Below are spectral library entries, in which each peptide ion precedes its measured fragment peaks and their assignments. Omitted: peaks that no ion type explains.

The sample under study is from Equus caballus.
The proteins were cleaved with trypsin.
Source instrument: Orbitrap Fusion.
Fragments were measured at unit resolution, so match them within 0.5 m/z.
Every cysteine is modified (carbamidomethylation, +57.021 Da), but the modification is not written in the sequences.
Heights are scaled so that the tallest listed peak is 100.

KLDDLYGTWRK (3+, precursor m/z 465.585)
```
454.13[27.6] b4-H2O or b8^2+
459.89[100.0] precursor-H2O^3+
489.37[2.3] y3
577.39[8.2] y9^2+
585.43[3.1] b5
634.11[26.4] y10^2+
647.48[5.6] y5
648.51[2.1] y5 M+1
```
Conf.: 99%

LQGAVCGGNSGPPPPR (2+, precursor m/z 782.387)
```
466.39[22.5] y4
563.40[53.5] y5
661.78[24.6] y14^2+
707.35[27.4] y7
773.13[100.0] precursor-H2O^2+
857.48[29.0] b9
935.60[47.7] y10
936.67[27.8] y10 M+1
1001.42[33.6] b11
1095.55[84.8] y11
1096.59[27.6] y11 M+1
1194.67[27.5] y12
1322.68[33.7] y14
```
Conf.: 98%

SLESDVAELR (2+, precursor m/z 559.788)
```
173.17[17.9] a2
201.18[25.6] b2
288.20[18.6] y2
330.22[16.4] b3
417.32[24.1] y3 or b4
459.83[29.5] y8^2+
488.36[38.8] y4
489.54[12.4] y4 M+1
514.26[25.3] b5-H2O
550.72[100.0] precursor-H2O^2+
587.49[17.9] y5
631.37[26.2] b6
632.31[13.9] b6 M+1
702.41[20.9] y6 or b7
789.50[46.4] y7
790.41[12.9] y7 M+1
918.52[80.0] y8
919.50[21.5] y8 M+1
```
Conf.: 99%